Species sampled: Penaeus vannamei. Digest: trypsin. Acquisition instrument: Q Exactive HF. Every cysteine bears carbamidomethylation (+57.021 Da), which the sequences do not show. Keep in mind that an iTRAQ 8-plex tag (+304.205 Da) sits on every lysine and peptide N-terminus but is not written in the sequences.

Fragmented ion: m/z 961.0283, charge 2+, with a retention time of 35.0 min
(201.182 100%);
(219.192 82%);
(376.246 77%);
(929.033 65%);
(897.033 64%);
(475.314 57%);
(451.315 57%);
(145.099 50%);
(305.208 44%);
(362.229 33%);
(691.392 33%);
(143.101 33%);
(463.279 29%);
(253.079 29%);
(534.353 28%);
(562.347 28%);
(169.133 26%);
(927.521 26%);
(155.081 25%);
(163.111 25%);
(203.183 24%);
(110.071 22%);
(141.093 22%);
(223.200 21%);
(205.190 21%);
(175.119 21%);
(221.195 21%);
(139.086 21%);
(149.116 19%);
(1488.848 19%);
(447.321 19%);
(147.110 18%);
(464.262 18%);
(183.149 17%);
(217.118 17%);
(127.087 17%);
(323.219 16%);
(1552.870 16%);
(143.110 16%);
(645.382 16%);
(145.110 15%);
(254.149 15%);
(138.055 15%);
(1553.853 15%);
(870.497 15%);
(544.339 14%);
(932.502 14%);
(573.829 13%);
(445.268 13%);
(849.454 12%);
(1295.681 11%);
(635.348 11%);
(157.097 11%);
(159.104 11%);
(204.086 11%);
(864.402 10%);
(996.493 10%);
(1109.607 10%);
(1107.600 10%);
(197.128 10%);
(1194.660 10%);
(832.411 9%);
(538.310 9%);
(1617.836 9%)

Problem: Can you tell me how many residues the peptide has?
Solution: 12 residues in total.

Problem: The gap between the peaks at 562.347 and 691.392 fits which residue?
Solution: That is a gap of 129.045, so it matches glutamate (E) (residue mass 129.043).

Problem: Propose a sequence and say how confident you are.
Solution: ASVEGTM[+15.9949]ITLM[+15.9949]K (0.99)

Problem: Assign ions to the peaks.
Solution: y1 +K (451.315), b1 +A (376.246), b2 +S (463.279), b3 +V (562.347), b4 +E (691.392), b6 +GT (849.454), b7 +M[+15.9949] (996.493), b2-H2O (445.268), b3-H2O (544.339), a3 (534.353), prec-CH4SO++ (929.033), intact tag (305.208)